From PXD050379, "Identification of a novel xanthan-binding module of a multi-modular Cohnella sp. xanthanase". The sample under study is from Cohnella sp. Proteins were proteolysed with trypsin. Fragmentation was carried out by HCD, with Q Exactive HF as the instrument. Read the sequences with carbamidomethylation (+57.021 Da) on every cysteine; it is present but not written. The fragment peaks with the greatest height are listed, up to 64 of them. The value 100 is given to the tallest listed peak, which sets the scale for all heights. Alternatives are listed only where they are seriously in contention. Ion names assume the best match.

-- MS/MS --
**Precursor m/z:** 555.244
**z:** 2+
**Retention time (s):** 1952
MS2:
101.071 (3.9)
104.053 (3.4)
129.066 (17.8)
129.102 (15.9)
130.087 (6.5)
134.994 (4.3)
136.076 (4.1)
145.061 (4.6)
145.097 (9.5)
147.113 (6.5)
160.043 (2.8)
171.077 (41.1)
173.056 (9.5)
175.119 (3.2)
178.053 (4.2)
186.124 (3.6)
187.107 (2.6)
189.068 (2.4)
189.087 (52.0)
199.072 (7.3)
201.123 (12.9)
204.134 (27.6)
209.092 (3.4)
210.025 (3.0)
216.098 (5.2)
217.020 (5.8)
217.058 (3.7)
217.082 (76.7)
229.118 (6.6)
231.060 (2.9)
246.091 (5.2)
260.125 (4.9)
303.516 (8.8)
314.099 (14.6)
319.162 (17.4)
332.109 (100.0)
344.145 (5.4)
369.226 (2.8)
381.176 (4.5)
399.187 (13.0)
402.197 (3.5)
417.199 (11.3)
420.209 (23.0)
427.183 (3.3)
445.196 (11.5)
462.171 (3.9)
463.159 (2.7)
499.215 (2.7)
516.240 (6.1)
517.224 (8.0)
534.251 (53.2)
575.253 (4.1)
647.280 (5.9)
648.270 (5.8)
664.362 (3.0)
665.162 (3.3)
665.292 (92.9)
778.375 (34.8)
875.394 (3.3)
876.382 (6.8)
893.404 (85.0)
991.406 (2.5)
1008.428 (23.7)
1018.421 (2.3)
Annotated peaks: 147.11 -> y(1) +K, 204.13 -> y(2) +G, 319.16 -> y(3) +D, 420.21 -> y(4) +T, 534.25 -> y(5) +N, 665.29 -> y(6) +M, 778.38 -> y(7) +L, 893.40 -> y(8) +D, 1008.43 -> y(9) +D, 217.08 -> b(2) +TD, 332.11 -> b(3) +D, 445.20 -> b(4) +L, 129.10 -> y(1)-H2O, 130.09 -> y(1)-NH3, 186.12 -> y(2)-H2O, 187.11 -> y(2)-NH3, 402.20 -> y(4)-H2O, 516.24 -> y(5)-H2O, 517.22 -> y(5)-NH3, 647.28 -> y(6)-H2O, 648.27 -> y(6)-NH3, 381.18 -> y(7)-NH3²⁺, 875.39 -> y(8)-H2O, 876.38 -> y(8)-NH3, 991.41 -> y(9)-NH3, 199.07 -> b(2)-H2O, 314.10 -> b(3)-H2O, 427.18 -> b(4)-H2O, 189.09 -> a(2), 417.20 -> a(4), 145.06 -> internal DG-CO, 173.06 -> internal DG, 201.12 -> internal DL-CO, 216.10 -> internal NT, 229.12 -> internal DL, 231.06 -> internal DD, 246.09 -> internal MN, 344.15 -> internal DDL, 104.05 -> M immonium
Match: TDDLMNTDGK
ID confidence: high
Next best: -
Modifications: none
Molecular formula: C43H72N12O20S
Theoretical neutral mass: 1108.4707 Da
Share of listed intensity explained: 83%
Protein: 6-phosphogluconate dehydrogenase, decarboxylating (gndA, A0ABT6TKZ3)
Neutral mass: 1108.473 Da
Order taken from the database: none